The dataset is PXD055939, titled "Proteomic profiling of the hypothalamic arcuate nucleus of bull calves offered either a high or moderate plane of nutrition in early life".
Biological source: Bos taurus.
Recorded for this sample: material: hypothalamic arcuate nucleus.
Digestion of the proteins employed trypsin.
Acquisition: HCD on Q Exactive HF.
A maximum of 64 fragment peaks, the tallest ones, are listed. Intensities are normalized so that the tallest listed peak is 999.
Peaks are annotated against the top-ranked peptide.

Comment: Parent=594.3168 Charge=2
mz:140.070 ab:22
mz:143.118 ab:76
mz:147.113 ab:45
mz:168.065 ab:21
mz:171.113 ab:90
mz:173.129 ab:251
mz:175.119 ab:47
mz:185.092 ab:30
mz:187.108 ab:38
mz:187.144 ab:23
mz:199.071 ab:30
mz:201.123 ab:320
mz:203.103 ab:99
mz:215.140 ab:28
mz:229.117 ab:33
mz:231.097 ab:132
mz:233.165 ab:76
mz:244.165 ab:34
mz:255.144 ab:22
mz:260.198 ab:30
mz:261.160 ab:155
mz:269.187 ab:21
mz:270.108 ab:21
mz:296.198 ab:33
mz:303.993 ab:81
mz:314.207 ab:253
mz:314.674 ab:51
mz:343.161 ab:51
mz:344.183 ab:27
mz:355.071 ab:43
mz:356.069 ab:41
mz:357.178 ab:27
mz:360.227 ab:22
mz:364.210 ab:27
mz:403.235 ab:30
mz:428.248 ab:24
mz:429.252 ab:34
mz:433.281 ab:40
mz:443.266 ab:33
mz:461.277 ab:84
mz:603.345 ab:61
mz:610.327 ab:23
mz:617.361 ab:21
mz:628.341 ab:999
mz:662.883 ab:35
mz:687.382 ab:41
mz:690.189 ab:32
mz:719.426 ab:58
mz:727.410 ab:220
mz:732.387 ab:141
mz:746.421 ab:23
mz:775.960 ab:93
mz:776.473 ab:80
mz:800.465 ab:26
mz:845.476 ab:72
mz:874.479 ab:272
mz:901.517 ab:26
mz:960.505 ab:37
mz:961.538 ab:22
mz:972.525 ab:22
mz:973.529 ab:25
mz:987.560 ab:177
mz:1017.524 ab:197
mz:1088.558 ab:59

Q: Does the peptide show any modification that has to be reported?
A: None.

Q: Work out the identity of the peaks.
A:
* 143.118 = a(2)
* 171.113 = b(2)
* 175.119 = y(1)
* 343.161 = b(4)
* 403.235 = y(3)
* 603.345 = y(5)
* 732.387 = y(6)
* 845.476 = y(7)
* 960.505 = y(8)
* 1017.524 = y(9)
* 1088.558 = y(10)

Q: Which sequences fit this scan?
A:
- VAGDIESLLDR: 0.99
Likely co-fragmented peptide: SILFVPTSAPR (2+, m/z 594.34): b(2) 201.123, b(3) 314.207, b(4) 461.277, y(6) 628.341, y(7) 727.410, y(8) 874.479, y(9) 987.560